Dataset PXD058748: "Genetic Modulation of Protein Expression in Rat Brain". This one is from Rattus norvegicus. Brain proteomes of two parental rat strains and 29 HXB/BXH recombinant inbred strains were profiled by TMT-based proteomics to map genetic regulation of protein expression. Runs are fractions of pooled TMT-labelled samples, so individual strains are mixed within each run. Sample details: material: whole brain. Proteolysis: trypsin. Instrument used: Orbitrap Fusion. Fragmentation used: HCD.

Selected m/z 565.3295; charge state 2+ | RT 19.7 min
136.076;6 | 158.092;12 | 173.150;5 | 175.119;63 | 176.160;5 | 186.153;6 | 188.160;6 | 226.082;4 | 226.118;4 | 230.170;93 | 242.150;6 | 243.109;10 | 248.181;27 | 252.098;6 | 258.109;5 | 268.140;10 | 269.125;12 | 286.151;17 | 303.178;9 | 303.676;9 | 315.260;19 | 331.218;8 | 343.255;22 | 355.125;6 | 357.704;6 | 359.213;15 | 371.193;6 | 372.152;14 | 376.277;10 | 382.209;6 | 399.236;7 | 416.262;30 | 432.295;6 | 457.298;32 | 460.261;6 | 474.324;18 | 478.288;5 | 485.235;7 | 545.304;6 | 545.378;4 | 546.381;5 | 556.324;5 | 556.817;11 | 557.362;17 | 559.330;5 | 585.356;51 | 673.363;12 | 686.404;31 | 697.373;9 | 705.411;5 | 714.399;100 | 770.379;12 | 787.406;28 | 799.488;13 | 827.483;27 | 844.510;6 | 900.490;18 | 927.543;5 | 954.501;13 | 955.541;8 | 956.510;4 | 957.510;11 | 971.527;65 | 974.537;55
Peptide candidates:
  [TMT6plex]-INQEIQR	0.70
  [TMT6plex]-LNQELQR	0.30
Observed mass: 1128.644 Da
Matched peaks (best match): y1-NH3 158.09; y1 175.12; tag ion 230.17; int IQ 242.15; int NQ 243.11; int QE 258.11; y2-NH3 286.15; y2 303.18; a1 315.26; b1 343.26; int QEI 371.19; int NQE 372.15; y3-NH3 399.24; y3 416.26; b2 457.30; int NQEI 485.24; y4 545.30; p-H2O++ 556.32; p-NH3++ 556.82; a3 557.36; b3 585.36; y5 673.36; a4 686.40; b4-NH3 697.37; b4 714.40; y6-NH3 770.38; y6 787.41; a5 799.49; b5 827.48; a6 927.54; b6 955.54